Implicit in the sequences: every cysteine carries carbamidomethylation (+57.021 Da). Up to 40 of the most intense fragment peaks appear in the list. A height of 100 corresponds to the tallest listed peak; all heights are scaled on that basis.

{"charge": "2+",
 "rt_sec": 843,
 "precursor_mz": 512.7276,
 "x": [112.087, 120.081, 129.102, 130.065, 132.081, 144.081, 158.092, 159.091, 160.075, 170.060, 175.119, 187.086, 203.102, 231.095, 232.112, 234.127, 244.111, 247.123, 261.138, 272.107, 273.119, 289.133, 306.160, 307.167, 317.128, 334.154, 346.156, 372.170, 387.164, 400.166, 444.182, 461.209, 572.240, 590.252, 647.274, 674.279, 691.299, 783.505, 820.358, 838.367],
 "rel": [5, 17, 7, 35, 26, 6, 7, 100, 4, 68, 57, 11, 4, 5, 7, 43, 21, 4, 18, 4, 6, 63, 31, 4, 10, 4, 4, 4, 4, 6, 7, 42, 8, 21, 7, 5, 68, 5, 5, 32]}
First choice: WFTEGNDR [very high]
PTMs: none | Elemental formula: C45H61N13O15 | Theoretical neutral mass: 1023.4410 Da | Mass error: -0.4 ppm | Backbone bonds with an ion: 5 of 7 | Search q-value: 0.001 | Observed mass: 1023.441 Da
Fragment annotation:
ion	m/z
immonium R-NH3	112.087
immonium F	120.081
y1-NH3	158.092
immonium W	159.091
y1	175.119
internal TE-CO	203.102
internal TE	231.095
y2-NH3	273.119
a2	306.160
b2	334.154
y6 2+	346.156
y3-NH3	387.164
y4-NH3	444.182
y4	461.209
y5-H2O	572.240
y5	590.252
y6-NH3	674.279
y6	691.299
y7-H2O	820.358
y7	838.367

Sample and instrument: The proteins underwent trypsin digestion. Instrument = Q Exactive.